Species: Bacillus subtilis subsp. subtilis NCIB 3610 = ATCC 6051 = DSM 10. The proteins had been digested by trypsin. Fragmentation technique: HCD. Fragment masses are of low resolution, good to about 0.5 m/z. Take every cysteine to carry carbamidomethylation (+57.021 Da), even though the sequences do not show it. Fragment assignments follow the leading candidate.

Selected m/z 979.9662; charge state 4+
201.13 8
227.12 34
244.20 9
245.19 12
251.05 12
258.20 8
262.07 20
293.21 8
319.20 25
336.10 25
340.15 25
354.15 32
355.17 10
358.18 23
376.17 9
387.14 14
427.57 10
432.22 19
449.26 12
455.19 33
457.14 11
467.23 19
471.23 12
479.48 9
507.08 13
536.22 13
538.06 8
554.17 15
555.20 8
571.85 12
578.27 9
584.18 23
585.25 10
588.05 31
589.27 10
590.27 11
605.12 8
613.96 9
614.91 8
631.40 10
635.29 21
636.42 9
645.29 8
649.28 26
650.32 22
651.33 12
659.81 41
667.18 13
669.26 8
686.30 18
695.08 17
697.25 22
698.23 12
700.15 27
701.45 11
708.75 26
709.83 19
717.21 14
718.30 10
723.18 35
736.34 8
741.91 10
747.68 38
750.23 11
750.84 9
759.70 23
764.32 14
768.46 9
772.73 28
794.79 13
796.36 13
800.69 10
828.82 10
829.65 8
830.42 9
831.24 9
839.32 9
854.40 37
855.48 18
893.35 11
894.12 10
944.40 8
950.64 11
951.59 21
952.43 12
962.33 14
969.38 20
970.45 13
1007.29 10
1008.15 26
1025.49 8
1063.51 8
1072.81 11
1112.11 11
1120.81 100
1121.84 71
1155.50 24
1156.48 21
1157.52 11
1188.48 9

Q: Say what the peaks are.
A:
262.07,y2+
319.20,y3+
432.22,y4+
588.05,y6+
717.21,y7+
854.40,y8+
969.38,y9+
1155.50,y10+
723.18,y13++
1120.81,y20++
747.68,y20+++
354.15,b3+
467.23,b4+
554.17,b5+
1025.49,b9+
1188.48,b10+
336.10,b3-H2O+
536.22,b5-H2O+
649.28,b6-H2O+ or y12++
893.35,b8-NH3+ or y16++
355.17,b3+ isotope
555.20,b5+ isotope
855.48,y8+ isotope
970.45,y9+ isotope
1156.48,y10+ isotope

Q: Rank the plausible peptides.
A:
1. ESHLSLKDDYEVTCPELDELVFAAWDHEGVIGSR, probability 99%

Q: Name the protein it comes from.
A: Galactokinase (galK, P39574), residues 302 to 335.

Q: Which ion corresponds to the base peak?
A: The peak at m/z 1120.81 is the ion y20++, which here means the last 20 residues (PELDELVFAAWDHEGVIGSR), charge 2+.

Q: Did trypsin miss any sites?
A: 1, after K7.

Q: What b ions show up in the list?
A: b3, b4, b5, b9 and b10.